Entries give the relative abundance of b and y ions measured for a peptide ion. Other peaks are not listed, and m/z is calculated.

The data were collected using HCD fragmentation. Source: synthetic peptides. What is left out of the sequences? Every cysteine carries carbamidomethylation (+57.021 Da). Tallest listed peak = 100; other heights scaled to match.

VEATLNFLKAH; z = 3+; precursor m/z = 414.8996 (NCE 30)
156.0768 100 y1
227.1139 63 y2
229.1183 85 b2
300.1554 6 b3
308.1843 8 y5^2
355.2088 71 y3
365.2057 30 y6^2
401.2031 5 b4
421.7478 49 y7^2
468.2929 62 y4
472.2716 40 y8^2
507.7902 35 y9^2
508.7924 4 b9^2
514.2871 2 b5
544.3110 1 b10^2
572.3115 15 y10^2
615.3613 65 y5
628.3301 1 b6
729.4042 96 y6
842.4883 34 y7
943.5359 12 y8

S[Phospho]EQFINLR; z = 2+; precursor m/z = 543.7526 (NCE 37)
175.1190 46 y1
288.2030 10 y2
402.2459 30 y3
515.3300 47 y4
662.3984 100 y5
790.4570 23 y6
919.4996 6 y7

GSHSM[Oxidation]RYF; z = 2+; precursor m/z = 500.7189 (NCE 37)
145.0608 14 b2
166.0863 55 y1
282.1197 45 b3
329.1496 14 y2
336.6477 14 b6^2
369.1517 14 b4
428.6922 45 y6^2
485.2507 27 y3
632.2861 23 y4
719.3181 100 y5
856.3770 9 y6

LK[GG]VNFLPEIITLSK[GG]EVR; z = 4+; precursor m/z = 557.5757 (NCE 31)
175.1190 7 y1
274.1874 7 y2
323.1876 2 y4^2
356.2292 2 b2
358.7081 5 b5^2
366.7036 4 y5^2
403.2299 6 y3
415.2502 2 b6^2
423.2456 2 y6^2
455.2976 2 b3
466.9366 18 y11^3
473.7694 3 y7^2
569.3406 12 b4
586.8535 4 y9^2
645.3679 9 y4
651.3748 4 y10^2
691.9058 2 b11^2
699.9012 86 y11^2
716.4090 100 b5
732.3999 32 y5
829.4930 10 b6
845.4839 18 y6
946.5316 43 y7
1055.5884 1 b8
1059.6157 27 y8
1172.6997 14 y9
1301.7423 2 y10

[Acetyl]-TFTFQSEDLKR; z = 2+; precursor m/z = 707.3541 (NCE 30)
175.1190 35 y1
291.1339 14 b2
303.2139 11 y2
392.1816 50 b3
416.2980 30 y3
438.2327 9 y7^2
511.7669 33 y8^2
531.3250 19 y4
539.2500 6 b4
562.2908 32 y9^2
635.8250 30 y10^2
660.3675 21 y5
747.3995 100 y6
754.3406 2 b6
875.4581 83 y7
1022.5266 77 y8
1123.5742 39 y9
1270.6426 6 y10

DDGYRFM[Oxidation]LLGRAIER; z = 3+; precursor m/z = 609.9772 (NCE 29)
175.1190 100 y1
231.0612 24 b2
288.0826 14 b3
351.2063 14 y6^2
407.7483 10 y7^2
417.2456 5 y3
451.1791 14 b7^2
464.2903 10 y8^2
488.2827 29 y4
507.7211 5 b8^2
537.8080 5 y9^2
607.2471 10 b5
611.3423 29 y10^2
670.8244 10 b11^2
827.4063 48 b14^2
901.3509 10 b7
1014.4349 10 b8

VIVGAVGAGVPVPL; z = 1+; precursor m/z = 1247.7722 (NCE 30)
213.1598 8 b2
229.1547 95 y2
312.2282 6 b3
369.2496 12 b4
425.2758 24 y4
440.2867 81 b5
524.3442 5 y5
539.3552 40 b6
596.3766 33 b7
667.4138 26 b8
709.4243 3 y8
724.4352 100 b9
823.5036 23 b10
920.5564 4 b11
1019.6248 1 b12

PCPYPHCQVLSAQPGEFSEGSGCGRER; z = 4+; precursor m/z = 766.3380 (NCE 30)
175.1190 5 y1
258.0907 89 b2
376.6629 4 b6^2
439.6985 6 y8^2
456.6782 5 b7^2
508.8880 12 y14^3
518.2068 7 b4
520.7075 17 b8^2
547.7358 3 y10^2
570.2417 19 b9^2
615.2595 3 b5
621.2700 10 y11^2
626.7837 6 b10^2
670.2997 4 b11^2
685.7913 3 y12^2
705.8183 3 b12^2
714.3021 12 y13^2
734.3362 2 y6
752.3185 5 b6
762.8284 100 y14^2
769.8476 5 b13^2
816.6975 13 y22^3
826.8577 13 y15^2
849.0484 70 y23^3
862.3763 17 y16^2
878.3897 2 y8
903.4028 7 y24^3
905.8923 47 y17^2
912.3491 2 b7
935.7538 72 y25^3
962.4343 45 y18^2
989.0974 8 y26^3
1011.9685 16 y19^2
1040.4077 2 b8
1075.9978 13 y20^2
1139.4761 4 b9
1156.0132 15 y21^2
1224.5426 4 y22^2
1252.5602 2 b10
1273.0690 9 y23^2
1538.6879 1 b13